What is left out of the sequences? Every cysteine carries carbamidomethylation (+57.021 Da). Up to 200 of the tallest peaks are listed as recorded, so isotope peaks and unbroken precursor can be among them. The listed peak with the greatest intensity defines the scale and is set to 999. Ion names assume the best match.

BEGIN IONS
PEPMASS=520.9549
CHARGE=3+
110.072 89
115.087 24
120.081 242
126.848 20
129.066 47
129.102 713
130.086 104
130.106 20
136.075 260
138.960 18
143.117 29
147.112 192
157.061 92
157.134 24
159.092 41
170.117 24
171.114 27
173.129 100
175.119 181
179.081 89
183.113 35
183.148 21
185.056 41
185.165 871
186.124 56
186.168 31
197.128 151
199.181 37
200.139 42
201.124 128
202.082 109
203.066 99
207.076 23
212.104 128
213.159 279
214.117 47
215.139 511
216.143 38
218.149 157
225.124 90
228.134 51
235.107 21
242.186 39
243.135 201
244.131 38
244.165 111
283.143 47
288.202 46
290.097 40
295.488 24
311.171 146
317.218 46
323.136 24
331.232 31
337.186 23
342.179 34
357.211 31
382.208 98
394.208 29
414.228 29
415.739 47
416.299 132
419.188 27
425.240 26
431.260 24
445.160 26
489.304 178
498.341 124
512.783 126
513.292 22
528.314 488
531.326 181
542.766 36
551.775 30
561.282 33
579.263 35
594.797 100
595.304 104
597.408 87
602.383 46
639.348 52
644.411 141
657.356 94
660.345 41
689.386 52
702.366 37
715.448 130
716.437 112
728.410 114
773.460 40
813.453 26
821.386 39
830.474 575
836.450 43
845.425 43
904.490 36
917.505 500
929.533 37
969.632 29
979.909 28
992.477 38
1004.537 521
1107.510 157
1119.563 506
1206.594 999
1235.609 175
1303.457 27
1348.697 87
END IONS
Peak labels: y1 = 147.112, y2 = 218.149, y3 = 317.218, y4 = 431.260, y5 = 528.314, y6 = 657.356, y8 = 845.425, y9 = 992.477, y10 = 1107.510, y11 = 1235.609, y12 = 1348.697, b2 = 213.159, b6 = 716.437, b7 = 773.460, b8 = 904.490, y1-H2O = 129.102, y1-NH3 = 130.086, y2-H2O = 200.139, y2-NH3 = 201.124, y4-NH3 = 414.228, y6-H2O = 639.348, a2 = 185.165, int PNV = 311.171, int LKD = 357.211, int PNVA = 382.208, immonium F = 120.081, y1-H2O M+1 = 130.106, a2 M+1 = 186.168
Plausible peptides:
* VLLKDFGMEPNVAK (firm)
Chemical formula: C71H117N17O20S | Theoretical neutral mass: 1559.8382 Da | Intensity explained: 35% | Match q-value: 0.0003 | From protein: Uncharacterized protein (NEMVEDRAFT_v1g247432, A7SU74) | Residues: 196-209 | Species: Nematostella vectensis

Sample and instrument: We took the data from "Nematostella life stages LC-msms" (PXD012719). Derived from Nematostella vectensis. The proteins were cleaved with trypsin. The peptides were measured on Q Exactive. Note that fragments of known charge are reported as if singly charged.